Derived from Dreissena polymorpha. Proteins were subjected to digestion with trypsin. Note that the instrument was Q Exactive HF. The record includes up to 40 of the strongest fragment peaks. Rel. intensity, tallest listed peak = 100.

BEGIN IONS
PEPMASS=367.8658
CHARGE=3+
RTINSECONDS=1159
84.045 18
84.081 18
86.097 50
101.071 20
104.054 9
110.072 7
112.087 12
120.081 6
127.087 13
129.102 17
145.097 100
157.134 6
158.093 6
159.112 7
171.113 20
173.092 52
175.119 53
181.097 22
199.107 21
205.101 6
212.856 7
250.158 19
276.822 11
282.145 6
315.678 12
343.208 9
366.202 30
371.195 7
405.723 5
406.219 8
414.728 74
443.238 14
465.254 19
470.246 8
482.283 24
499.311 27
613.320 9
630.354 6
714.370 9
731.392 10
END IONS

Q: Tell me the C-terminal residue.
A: R (arginine).

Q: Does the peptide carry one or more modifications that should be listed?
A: None.

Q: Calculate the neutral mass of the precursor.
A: Result 1100.576 Da; calc: (m/z − 1.00728) × 3.

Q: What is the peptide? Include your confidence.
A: TATPTMPARR
P(correct): 99%
Runners-up: none

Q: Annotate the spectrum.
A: 104.05 imm(M), 112.09 imm(R-NH3), 145.10 a2, 158.09 y1-NH3, 171.11 internal-TP-CO, 173.09 b2, 175.12 y1, 181.10 internal-TP-H2O, 199.11 internal-TP, 250.16 y4++, 276.82 y7+++, 315.68 y5++, 366.20 y6++, 371.20 b4, 405.72 y7-H2O++, 406.22 y7-NH3++, 414.73 y7++, 465.25 y8++, 482.28 y4-NH3, 499.31 y4, 613.32 y5-NH3, 630.35 y5, 714.37 y6-NH3, 731.39 y6